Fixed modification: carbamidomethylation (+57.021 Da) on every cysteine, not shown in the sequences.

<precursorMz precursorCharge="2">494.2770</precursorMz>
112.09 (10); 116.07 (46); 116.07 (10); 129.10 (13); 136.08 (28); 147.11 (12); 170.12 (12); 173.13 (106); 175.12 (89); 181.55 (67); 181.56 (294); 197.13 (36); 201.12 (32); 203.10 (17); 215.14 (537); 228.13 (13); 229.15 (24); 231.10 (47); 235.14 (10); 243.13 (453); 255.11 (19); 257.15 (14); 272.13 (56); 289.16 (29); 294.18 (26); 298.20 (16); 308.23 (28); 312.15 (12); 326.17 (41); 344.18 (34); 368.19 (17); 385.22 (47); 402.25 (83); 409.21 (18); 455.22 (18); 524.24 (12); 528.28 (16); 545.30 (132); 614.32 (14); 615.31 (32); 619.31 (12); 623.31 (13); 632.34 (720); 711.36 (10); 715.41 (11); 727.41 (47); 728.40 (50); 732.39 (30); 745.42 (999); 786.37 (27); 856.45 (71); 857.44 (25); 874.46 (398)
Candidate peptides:
1) IEISE[Methyl]LNR (good, 90%)
Modifications: methylation on E5
Calculated mass: 986.5397 Da
Precursor mass error: -0.2 ppm
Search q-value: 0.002
Order not shown by the fragments: none
Peak assignments:
112.09 R-NH3 immonium
173.13 int(IS-CO)
175.12 y1
201.12 int(IS)
203.10 int(SE[Methyl]-CO)
215.14 a2
228.13 int(LN)
229.15 int(E[Methyl]L-CO)
231.10 int(SE[Methyl])
243.13 b2
257.15 int(E[Methyl]L)
272.13 y2-NH3
289.16 y2
326.17 int(ISE[Methyl]-H2O)
344.18 int(ISE[Methyl])
385.22 y3-NH3
402.25 y3
528.28 y4-NH3
545.30 y4
614.32 y5-H2O
615.31 y5-NH3
632.34 y5
727.41 y6-H2O
728.40 y6-NH3
745.42 y6
856.45 y7-H2O
874.46 y7

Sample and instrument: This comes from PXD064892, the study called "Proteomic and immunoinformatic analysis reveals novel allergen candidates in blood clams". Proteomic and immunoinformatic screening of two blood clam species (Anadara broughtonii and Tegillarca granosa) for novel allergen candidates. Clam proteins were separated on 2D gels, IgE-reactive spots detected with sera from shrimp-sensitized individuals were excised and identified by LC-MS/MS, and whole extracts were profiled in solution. Digestion enzyme: trypsin. Acquisition was done on Orbitrap Exploris 240.